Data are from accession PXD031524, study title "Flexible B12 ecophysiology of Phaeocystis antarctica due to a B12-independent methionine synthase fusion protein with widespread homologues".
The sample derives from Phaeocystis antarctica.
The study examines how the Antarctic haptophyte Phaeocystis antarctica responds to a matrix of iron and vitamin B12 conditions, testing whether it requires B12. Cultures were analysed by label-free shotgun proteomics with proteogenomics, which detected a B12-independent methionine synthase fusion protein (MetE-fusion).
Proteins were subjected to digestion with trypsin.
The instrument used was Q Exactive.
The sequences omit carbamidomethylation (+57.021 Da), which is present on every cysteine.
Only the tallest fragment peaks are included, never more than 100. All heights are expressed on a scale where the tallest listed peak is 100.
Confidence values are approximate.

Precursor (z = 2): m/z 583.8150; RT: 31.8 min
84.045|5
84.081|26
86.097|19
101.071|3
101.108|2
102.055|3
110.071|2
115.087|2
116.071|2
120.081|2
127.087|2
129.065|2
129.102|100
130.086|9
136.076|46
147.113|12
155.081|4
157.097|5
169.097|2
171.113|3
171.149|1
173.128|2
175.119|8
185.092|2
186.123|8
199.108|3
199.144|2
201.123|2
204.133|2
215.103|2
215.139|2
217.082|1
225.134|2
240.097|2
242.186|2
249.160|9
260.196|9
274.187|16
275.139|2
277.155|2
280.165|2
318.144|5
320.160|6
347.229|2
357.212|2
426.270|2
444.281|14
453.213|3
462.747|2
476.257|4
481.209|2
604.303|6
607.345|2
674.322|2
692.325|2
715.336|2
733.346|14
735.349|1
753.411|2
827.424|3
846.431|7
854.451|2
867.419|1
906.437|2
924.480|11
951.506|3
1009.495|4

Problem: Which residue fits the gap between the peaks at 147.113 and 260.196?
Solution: The gap comes to 113.083. The residue that fits is leucine or isoleucine (L/I), residue mass 113.084.

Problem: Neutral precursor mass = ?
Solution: It is 1165.615 Da, since (m/z − 1.00728) × 2 gives that value.

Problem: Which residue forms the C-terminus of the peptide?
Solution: K = lysine.

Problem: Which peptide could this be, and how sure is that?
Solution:
1. GGKPGYYPSLK (confidence 0.95)

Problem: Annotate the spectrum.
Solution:
129.102	y1-18
136.076	imm(Y)
84.081	imm(K-17)
86.097	imm(L/I)
444.281	y4
147.113	y1
924.480	y8
130.086	y1-17
260.196	y2
318.144	int PGY
827.424	y7
607.345	y5
426.270	y4-18
462.747	y8(2+)
101.108	imm(K)
347.229	y3
481.209	int PGYY
242.186	y2-18
225.134	b3-18
Probable second peptide in the scan: GVYIEQSDVR (2+, m/z 583.30): b2 157.097, y1 175.119, y2 274.187, b3 320.160, y5 604.303, y6 733.346, y7 846.431, y8 1009.495